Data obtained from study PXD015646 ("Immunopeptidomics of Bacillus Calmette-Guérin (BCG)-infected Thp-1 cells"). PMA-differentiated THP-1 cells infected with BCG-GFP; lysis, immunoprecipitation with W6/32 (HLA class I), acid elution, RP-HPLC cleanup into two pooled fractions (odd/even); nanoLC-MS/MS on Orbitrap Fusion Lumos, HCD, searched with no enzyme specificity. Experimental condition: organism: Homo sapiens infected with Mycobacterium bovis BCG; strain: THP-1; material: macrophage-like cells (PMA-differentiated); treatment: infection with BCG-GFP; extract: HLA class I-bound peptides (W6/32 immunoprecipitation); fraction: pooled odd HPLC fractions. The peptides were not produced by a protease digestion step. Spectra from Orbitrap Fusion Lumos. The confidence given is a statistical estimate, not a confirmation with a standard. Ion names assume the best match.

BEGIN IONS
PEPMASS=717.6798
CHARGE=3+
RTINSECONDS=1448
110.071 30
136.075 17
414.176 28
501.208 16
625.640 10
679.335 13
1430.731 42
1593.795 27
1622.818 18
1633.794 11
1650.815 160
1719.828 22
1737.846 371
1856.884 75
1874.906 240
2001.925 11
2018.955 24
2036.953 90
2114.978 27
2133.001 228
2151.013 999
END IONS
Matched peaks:
ion	m/z
H immonium	110.071
Y immonium	136.075
b_3	414.176
b_4	501.208
y_18+++	625.640
y_14	1430.731
y_15	1593.795
y_16-NH3	1633.794
y_16	1650.815
y_17-H2O	1719.828
y_17	1737.846
y_18-H2O	1856.884
y_18	1874.906
parent	2151.013
First choice: (+42.01)-AYHSGYGAHGSKHRARAAPD (0.90)
Chemical formula: C92H135N33O28 | Calculated monoisotopic mass: 2150.0154 Da | Error: +1.0 ppm | Matched intensity: 83% | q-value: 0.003 | Neutral mass: 2150.018 Da